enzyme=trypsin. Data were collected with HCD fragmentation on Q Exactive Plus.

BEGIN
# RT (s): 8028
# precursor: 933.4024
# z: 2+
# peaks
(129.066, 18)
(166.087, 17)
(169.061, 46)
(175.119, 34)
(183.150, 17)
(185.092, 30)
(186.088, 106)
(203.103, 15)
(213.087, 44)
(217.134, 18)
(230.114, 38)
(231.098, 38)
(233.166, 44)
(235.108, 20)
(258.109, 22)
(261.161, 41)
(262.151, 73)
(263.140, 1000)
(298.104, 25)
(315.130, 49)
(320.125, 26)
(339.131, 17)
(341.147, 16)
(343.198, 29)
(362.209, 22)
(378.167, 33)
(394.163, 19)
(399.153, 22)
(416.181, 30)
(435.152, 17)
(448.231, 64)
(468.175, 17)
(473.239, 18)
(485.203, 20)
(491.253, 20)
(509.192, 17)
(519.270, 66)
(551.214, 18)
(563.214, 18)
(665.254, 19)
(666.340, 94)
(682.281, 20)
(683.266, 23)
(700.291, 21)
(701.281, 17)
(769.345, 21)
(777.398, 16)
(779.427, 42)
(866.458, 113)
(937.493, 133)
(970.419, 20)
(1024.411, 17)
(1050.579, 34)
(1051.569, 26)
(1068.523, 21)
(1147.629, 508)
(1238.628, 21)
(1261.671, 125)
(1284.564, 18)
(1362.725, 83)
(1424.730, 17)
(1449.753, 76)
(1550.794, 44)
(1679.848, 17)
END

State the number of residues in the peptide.
Its length is 16 residues.

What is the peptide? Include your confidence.
FITEYDNSAQDFGDPF
Assignment confidence: confident
Could also be: n/a

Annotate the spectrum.
166.087 is y(1), 233.166 is a(2), 261.161 is b(2), 263.140 is y(2), 315.130 is int AQD, 320.125 is int DFG, 362.209 is b(3), 378.167 is y(3), 394.163 is int TEY, 435.152 is int DFGD, 473.239 is b(4)-H2O, 491.253 is b(4), 509.192 is int TEYD, 769.345 is b(6), 970.419 is b(8)

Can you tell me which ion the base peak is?
The peak at m/z 263.140 comes from y(2), that is, the last 2 residues (PF), charge 1+.

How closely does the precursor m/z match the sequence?
Calculation gives m/z 933.3969, hence an error of +5.9 ppm.

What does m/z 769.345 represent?
You are looking at b(6) at m/z 769.345, which corresponds to the first 6 residues (FITEYD), charge 1+.

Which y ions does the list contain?
y1, y2 and y3.